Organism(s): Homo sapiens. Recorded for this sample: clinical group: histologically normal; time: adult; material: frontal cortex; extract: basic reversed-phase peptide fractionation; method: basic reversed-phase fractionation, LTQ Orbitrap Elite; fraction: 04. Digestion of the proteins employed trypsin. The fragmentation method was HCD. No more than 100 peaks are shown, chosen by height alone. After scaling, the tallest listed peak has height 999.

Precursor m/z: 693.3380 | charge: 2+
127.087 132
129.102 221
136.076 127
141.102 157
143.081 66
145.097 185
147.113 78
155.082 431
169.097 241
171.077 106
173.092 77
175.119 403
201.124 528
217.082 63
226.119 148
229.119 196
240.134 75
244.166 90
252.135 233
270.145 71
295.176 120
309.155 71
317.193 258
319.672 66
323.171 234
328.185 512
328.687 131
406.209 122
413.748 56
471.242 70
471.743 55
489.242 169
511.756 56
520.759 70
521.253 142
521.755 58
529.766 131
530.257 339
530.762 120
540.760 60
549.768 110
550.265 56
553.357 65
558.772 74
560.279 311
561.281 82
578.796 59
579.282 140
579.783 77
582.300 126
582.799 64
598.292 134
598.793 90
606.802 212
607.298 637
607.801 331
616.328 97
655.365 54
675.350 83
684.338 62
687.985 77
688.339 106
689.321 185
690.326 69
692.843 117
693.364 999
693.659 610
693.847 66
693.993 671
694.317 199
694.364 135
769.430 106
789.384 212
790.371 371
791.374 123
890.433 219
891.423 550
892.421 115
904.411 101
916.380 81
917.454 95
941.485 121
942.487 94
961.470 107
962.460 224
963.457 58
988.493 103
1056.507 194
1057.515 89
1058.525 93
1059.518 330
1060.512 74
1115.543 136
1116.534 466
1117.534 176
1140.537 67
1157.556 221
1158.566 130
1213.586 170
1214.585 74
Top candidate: TAPGPATTQ[+0.9840]AGDAAR (secure)
Molecular formula: C56H92N18O23
Bond coverage: 11 of 14
Taxon: Homo sapiens
Assignments: int. AP-CO (141.102); int. AA (143.081); a2 (145.097); b2-H2O (155.082); int. AP (169.097); b2 (173.092); y1 (175.119); int. APG (226.119); b3-H2O (252.135); b3 (270.145); b4-H2O (309.155); y3 (317.193); int. APGP (323.171); b5-H2O (406.209); y5 (489.242); y11-H2O(2+) (521.253); y11-H2O(2+) 13C (521.755); y11(2+) (530.257); y11(2+) 13C (530.762); y12-H2O(2+) (549.768); y12-H2O(2+) 13C (550.265); y12(2+) (558.772); y6 (560.279); y6 13C (561.281); y13-H2O(2+) (598.292); y13-H2O(2+) 13C (598.793); y13(2+) (607.298); y13(2+) 13C (607.801); precursor-H2O(2+) (684.338); y7 (689.321); y7 13C (690.326); y8 (790.371); y8 13C (791.374); y9 (891.423); y9 13C (892.421); y10 (962.460); y10 13C (963.457); y11 (1059.518); y11 13C (1060.512); y12 (1116.534); y12 13C (1117.534); y13 (1213.586); y13 13C (1214.585)